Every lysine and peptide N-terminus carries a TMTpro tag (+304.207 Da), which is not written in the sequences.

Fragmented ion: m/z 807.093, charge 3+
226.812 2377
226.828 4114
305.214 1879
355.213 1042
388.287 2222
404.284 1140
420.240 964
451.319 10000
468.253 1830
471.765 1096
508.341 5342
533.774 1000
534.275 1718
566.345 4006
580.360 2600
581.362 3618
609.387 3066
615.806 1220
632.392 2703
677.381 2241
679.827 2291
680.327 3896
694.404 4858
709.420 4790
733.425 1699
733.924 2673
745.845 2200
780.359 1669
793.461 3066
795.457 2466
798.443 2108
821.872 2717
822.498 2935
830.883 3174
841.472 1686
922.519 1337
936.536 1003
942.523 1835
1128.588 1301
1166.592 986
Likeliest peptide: YLQINDDM[+15.9949]IADLQDK, probability 99%
Modified residues: oxidation on M8
Elemental formula: C93[13C]14H173N21[15N]4O35S
Backbone bonds with an ion: 9 of 14
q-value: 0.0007
From protein: DUF4375 domain-containing protein (Bd1651, Q6MMH9)
Residues: 98-112
Observed mass: 2418.257 Da
Annotated peaks:
226.812 2377 [?]
226.828 4114 [?]
305.214 1879 [intact tag]
355.213 1042 [?]
388.287 2222 [?]
404.284 1140 [?]
420.240 964 [?]
451.319 10000 [y1]
468.253 1830 [?]
471.765 1096 [?]
508.341 5342 [?]
533.774 1000 [?]
534.275 1718 [?]
566.345 4006 [y2]
580.360 2600 [?]
581.362 3618 [b2]
609.387 3066 [?]
615.806 1220 [?]
632.392 2703 [?]
677.381 2241 [y3-NH3]
679.827 2291 [?]
680.327 3896 [?]
694.404 4858 [y3]
709.420 4790 [b3]
733.425 1699 [?]
733.924 2673 [?]
745.845 2200 [?]
780.359 1669 [?]
793.461 3066 [?]
795.457 2466 [?]
798.443 2108 [?]
821.872 2717 [?]
822.498 2935 [b4]
830.883 3174 [?]
841.472 1686 [?]
922.519 1337 [y5]
936.536 1003 [b5]
942.523 1835 [?]
1128.588 1301 [?]
1166.592 986 [b7]

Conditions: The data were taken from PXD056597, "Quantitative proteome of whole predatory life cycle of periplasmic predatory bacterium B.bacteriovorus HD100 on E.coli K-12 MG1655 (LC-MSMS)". This sample is of Bdellovibrio bacteriovorus HD100 origin. Sample details: strain: HD100 and K-12 MG1655; material: cell pellet; genotype: wild type; medium: Ca/HEPES buffer. Protease used: trypsin. Instrument | Orbitrap Fusion Lumos.